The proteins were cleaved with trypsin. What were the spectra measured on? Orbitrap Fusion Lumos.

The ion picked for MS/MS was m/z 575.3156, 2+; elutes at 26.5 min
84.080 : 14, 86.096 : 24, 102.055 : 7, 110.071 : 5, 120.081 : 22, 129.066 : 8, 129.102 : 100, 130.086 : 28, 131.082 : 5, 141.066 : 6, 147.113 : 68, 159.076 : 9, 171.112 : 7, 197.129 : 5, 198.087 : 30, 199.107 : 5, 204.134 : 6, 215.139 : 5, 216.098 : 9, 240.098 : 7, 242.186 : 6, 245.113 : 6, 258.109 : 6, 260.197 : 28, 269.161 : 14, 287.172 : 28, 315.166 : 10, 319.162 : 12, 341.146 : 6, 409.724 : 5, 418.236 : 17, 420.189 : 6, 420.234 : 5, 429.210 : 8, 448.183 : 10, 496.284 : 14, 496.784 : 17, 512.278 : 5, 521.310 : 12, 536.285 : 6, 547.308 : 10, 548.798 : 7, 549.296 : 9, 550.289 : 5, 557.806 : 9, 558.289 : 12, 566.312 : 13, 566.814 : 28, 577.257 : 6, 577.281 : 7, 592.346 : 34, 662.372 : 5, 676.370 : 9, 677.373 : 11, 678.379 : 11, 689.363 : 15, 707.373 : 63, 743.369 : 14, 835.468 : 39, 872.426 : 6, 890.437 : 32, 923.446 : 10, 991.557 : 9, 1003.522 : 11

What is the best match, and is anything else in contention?
GTGVKN[Deamidated]AGGFLK - 99%

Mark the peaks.
84.080 (Imm-K-NH3), 86.096 (Imm-L/I), 120.081 (Imm-F), 129.066 (internal AG), 129.102 (y(1)-H2O+), 130.086 (y(1)-NH3+), 131.082 (a(2)+), 141.066 (b(2)-H2O+), 147.113 (y(1)+), 159.076 (b(2)+), 198.087 (b(3)-H2O+), 216.098 (b(3)+), 242.186 (y(2)-H2O+), 260.197 (y(2)+), 287.172 (a(4)+), 315.166 (b(4)+), 409.724 (y(8)-NH3++), 418.236 (y(8)++), 496.284 (y(10)++), 496.784 (y(10)++ isotope), 521.310 (y(5)+), 558.289 (b(6)+), 566.312 (precursor-H2O++), 592.346 (y(6)+), 707.373 (y(7)+), 743.369 (b(9)+), 835.468 (y(8)+), 872.426 (b(10)-H2O+), 890.437 (b(10)+), 991.557 (y(10)+), 1003.522 (b(11)+)

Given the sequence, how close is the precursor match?
The theoretical m/z is 575.3168, which gives an error of -2.0 ppm.

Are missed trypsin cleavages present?
Number missed: 1, directly after K5.

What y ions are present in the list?
y1, y2, y5, y6, y7, y8 and y10.

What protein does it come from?
CARDB domain-containing protein (PIOMA14_I_1237, A0A0S3UJS1), residues 479 to 490; number of other genes with the same peptide: 8.